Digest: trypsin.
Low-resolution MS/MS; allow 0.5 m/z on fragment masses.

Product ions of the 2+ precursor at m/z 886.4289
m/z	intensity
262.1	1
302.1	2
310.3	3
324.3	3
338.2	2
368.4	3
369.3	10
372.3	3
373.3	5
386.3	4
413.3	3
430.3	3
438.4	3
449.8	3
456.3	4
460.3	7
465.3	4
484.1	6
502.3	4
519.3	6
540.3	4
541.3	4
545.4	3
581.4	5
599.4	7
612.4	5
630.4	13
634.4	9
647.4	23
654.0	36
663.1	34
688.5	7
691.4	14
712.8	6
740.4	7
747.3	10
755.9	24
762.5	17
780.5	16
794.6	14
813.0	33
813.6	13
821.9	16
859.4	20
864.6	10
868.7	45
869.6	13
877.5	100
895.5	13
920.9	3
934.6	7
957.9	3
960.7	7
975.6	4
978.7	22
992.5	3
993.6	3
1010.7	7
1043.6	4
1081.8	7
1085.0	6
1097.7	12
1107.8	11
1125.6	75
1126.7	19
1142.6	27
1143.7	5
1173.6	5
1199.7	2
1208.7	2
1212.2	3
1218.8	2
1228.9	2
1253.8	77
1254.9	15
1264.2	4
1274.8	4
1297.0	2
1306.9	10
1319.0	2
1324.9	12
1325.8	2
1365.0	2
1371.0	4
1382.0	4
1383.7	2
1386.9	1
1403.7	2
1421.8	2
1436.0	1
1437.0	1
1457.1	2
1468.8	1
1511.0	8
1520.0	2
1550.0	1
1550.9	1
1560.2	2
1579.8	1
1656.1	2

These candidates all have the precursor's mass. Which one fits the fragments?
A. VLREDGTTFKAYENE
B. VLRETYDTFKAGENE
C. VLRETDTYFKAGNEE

VLRETYDTFKAGENE (B).

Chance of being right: 99%
Interpreted peaks:
* 262.1 = y2
* 369.3 = b3
* 373.3 = y3-H2O
* 430.3 = y4-H2O
* 502.3 = y5-NH3
* 519.3 = y5
* 581.4 = b5-H2O
* 599.4 = b5
* 630.4 = y6-NH3
* 647.4 = y6
* 654.0 = b11-H2O^2
* 663.1 = b11^2
* 691.4 = b12^2
* 762.5 = b6
* 780.5 = y13^2
* 794.6 = y7
* 813.0 = b14^2
* 859.4 = b7-H2O
* 895.5 = y8
* 960.7 = b8-H2O
* 978.7 = b8
* 992.5 = y9-H2O
* 1097.7 = a9
* 1107.8 = b9-H2O
* 1125.6 = b9
* 1126.7 = b9 13C
* 1173.6 = y10
* 1253.8 = b10
* 1254.9 = b10 13C
* 1274.8 = y11
* 1306.9 = b11-H2O
* 1324.9 = b11
* 1325.8 = b11 13C
* 1403.7 = y12
* 1511.0 = b13